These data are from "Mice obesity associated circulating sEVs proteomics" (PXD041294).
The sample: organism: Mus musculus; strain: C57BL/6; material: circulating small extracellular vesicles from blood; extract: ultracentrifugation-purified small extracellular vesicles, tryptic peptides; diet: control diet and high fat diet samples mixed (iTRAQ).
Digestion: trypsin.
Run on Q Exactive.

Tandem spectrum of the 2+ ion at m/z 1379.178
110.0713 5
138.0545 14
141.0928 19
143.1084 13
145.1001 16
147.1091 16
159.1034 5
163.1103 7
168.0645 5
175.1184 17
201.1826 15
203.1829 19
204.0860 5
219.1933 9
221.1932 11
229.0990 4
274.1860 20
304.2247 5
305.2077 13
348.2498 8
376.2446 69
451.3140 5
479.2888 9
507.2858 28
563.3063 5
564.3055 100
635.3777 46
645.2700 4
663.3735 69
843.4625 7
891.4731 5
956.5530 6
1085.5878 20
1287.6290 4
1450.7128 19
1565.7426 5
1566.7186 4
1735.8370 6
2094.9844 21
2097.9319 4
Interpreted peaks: 175.1184 (y1); 229.0990 (internal PM); 274.1860 (y2); 348.2498 (a1); 376.2446 (b1); 479.2888 (a2); 507.2858 (b2); 564.3055 (b3); 635.3777 (a4); 645.2700 (internal PMMGLD); 663.3735 (b4); 843.4625 (y7); 891.4731 (b6); 956.5530 (y8); 1085.5878 (y9); 1287.6290 (y11); 1450.7128 (y12); 1565.7426 (y13); 1735.8370 (y15); 2094.9844 (y18)
First choice: [iTRAQ8plex]-AMGVPMMGLDYSDEINQVVEVR - very strong
Modified residues: an iTRAQ 8-plex tag on the N-terminus
Calculated monoisotopic mass: 2756.3490 Da
Backbone bonds with an ion: 14 of 21
Measured neutral mass: 2756.341 Da
Residues the ladder does not order: P5-M6, G8-L9, S12-D13, N16-E20